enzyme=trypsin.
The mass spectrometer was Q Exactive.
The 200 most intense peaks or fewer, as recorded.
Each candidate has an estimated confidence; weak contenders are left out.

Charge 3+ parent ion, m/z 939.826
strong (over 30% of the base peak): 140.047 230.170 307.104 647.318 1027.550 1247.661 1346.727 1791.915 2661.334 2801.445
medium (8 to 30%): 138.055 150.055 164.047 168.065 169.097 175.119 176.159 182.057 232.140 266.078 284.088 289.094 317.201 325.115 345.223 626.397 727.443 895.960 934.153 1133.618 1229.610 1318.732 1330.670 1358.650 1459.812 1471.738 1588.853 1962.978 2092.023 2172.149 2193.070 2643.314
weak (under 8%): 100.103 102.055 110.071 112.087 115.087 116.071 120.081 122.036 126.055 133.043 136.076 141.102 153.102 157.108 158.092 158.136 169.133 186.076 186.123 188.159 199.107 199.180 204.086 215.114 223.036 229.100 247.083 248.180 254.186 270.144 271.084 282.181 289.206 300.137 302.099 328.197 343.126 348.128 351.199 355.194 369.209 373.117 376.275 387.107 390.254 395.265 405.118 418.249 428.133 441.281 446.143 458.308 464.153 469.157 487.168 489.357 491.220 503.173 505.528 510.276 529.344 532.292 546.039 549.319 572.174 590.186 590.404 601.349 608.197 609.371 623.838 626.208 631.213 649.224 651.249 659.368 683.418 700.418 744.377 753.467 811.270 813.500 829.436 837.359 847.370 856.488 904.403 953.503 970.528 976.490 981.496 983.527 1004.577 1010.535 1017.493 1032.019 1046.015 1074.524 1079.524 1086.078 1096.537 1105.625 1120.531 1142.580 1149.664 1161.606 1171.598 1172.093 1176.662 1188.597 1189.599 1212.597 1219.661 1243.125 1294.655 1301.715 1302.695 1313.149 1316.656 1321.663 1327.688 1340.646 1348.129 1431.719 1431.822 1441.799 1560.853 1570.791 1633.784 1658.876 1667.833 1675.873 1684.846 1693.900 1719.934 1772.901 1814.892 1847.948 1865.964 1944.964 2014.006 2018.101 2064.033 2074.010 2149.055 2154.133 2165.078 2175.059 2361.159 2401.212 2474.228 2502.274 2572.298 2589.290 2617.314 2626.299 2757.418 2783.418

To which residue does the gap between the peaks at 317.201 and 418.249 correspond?
The spacing of 101.048 matches threonine (T), whose residue mass is 101.048.

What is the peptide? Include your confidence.
(+229.16)-STNDK(+229.16)ENVIESDGNETPAILGR
Conf.: near certain, 99%
Lower-ranked matches: none close

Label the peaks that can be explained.
175.119,y1
232.140,y2
345.223,y3
458.308,y4
529.344,y5
626.397,y6
727.443,y7
856.488,y8
970.528,y9
1027.550,y10
1142.580,y11
1229.610,y12
1358.650,y13
1471.738,y14
1570.791,y15
1684.846,y16
1086.078,y18²⁺
317.201,b1
418.249,b2
532.292,b3
647.318,b4
1004.577,b5
1133.618,b6
1247.661,b7
1346.727,b8
1459.812,b9
1588.853,b10
1675.873,b11
895.960,b12²⁺
1847.948,b13
981.496,b14²⁺
1046.015,b15²⁺
1096.537,b16²⁺
157.108,y1-H2O
158.092,y1-NH3
215.114,y2-NH3
328.197,y3-NH3
441.281,y4-NH3
609.371,y6-NH3
953.503,y9-NH3
1340.646,y13-H2O
1667.833,y16-NH3
2154.133,y18-NH3
1441.799,b9-H2O
829.436,b11-H2O²⁺
1772.901,b12-H2O
1944.964,b14-NH3
2074.010,b15-NH3
2175.059,b16-NH3
2626.299,b21-NH3
289.206,a1
390.254,a2
1105.625,a6
1219.661,a7
1318.732,a8
1431.822,a9
1560.853,a10
934.153,precursor-NH3³⁺
270.144,TPA internal
282.181,PAI internal
395.265,PAIL internal
601.349,K(+229.16)EN internal
700.418,K(+229.16)ENV internal
102.055,imm(E)
112.087,imm(R-NH3)
230.170,whole tag

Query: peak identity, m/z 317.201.
You are looking at b1 at m/z 317.201, which corresponds to the first residue (S), charge 1+.

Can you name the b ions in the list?
b1, b2, b3, b4, b5, b6, b7, b8, b9, b10, b11, b12, b13, b14, b15 and b16.